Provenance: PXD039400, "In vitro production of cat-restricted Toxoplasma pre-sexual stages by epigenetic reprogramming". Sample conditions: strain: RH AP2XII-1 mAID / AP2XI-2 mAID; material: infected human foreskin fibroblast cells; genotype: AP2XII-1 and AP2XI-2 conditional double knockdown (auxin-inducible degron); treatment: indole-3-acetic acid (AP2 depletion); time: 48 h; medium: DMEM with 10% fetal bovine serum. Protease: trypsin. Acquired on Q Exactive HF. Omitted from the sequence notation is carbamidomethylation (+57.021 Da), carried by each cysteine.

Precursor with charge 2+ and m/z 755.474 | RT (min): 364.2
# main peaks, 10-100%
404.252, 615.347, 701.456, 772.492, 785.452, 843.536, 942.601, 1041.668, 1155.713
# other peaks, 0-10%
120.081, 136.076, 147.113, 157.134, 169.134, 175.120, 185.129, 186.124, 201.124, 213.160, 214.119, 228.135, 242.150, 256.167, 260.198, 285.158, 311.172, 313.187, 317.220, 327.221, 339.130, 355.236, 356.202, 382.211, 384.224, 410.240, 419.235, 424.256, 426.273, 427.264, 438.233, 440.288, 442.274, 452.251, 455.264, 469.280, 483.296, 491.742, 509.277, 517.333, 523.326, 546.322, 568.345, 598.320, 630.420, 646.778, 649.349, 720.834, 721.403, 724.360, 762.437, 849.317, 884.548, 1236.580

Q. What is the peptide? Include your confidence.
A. LAGLNVVAAALLSGLK
Match confidence: firm
Could also be: nothing close

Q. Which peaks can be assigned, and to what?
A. 147.113 [y1] | 157.134 [a2] | 185.129 [b2] | 186.124 [int(NV-CO)] | 201.124 [int(LS)] | 214.119 [int(NV)] | 228.135 [int(LN)] | 242.150 [b3] | 256.167 [int(AAL)] | 260.198 [y2] | 285.158 [int(GLN)] | 313.187 [int(NVV)] | 317.220 [y3] | 355.236 [b4] | 384.224 [int(GLNV)] | 404.252 [y4] | 426.273 [int(LNVV)] | 452.251 [b5-NH3] | 469.280 [b5] | 517.333 [y5] | 568.345 [b6] | 630.420 [y6] | 701.456 [y7] | 772.492 [y8] | 843.536 [y9] | 942.601 [y10] | 1041.668 [y11] | 1155.713 [y12]

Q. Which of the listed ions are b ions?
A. b2, b3, b4, b5 and b6.

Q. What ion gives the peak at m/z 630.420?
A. At m/z 630.420: y6, corresponding to the last 6 residues (LLSGLK), charge 1+.